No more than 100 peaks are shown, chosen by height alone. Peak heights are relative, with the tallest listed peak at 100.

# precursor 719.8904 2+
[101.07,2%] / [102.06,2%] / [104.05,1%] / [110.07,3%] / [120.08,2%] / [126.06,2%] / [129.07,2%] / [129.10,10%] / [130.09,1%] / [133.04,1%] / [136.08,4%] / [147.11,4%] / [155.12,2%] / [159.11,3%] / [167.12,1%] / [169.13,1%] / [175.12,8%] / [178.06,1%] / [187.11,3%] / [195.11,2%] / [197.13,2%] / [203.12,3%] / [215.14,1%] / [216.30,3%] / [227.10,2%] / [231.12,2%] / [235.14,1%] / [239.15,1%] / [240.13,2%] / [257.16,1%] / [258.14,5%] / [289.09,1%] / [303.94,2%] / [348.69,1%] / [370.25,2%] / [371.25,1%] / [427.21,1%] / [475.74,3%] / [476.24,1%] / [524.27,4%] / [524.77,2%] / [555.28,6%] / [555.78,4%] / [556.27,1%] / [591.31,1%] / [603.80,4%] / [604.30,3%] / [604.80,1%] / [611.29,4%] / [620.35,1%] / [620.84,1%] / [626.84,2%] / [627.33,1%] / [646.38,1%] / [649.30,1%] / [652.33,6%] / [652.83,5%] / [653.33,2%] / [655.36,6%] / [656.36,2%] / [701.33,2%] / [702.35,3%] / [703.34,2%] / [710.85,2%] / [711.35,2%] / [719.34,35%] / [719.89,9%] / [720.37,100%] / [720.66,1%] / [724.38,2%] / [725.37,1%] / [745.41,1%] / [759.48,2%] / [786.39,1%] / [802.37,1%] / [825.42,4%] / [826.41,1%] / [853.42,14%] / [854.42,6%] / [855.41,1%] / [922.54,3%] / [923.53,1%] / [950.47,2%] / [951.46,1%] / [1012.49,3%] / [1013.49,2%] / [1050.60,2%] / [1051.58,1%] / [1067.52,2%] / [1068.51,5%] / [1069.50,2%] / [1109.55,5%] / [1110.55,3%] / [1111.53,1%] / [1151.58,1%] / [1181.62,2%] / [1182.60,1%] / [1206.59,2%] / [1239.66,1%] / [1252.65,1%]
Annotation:
m/z 175.12: y(1) +R
m/z 646.38: y(5)
m/z 759.48: y(6) +L
m/z 922.54: y(7) +Y
m/z 1050.60: y(8) +Q
m/z 1181.62: y(9) +M
m/z 591.31: y(9)^2
m/z 1252.65: y(10) +A
m/z 626.84: y(10)^2
m/z 187.11: b(2) +SV
m/z 258.14: b(3) +A
m/z 240.13: b(3)-H2O
m/z 159.11: a(2)
m/z 719.89: p^2
m/z 101.07: imm(Q)
m/z 102.06: imm(E)
m/z 104.05: imm(M)
m/z 136.08: imm(Y)
ID: SVAMQYLELTKR
Conf.: firm
Modifications: none | Molecular formula: C63H107N17O19S | Calculated mass: 1437.7650 Da | Precursor mass error: +0.9 ppm | Matched intensity: 14% | Cleavages seen: 7 of 11 | Source protein: von Willebrand factor A domain-containing protein 8 (Vwa8, Q8CC88) | Observed mass: 1437.766 Da | Residues the ladder does not order: S1-V2, E8-K11
Probable second peptide in the scan: GGRPNEIEPPPPEMPPWQK, charge 3, m/z 719.36; its peaks: y(1) 147.11, b(6) 611.29, y(5) 655.36, b(7) 724.38, b(8) 853.42, b(9) 950.47, y(8) 1012.49, y(9) 1109.55, y(10) 1206.59

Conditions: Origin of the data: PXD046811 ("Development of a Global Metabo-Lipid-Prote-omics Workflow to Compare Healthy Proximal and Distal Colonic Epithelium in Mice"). Sample source (organism): Mus musculus. Peptides were produced with trypsin as the protease. Instrument: Q Exactive HF-X (fragmentation by HCD).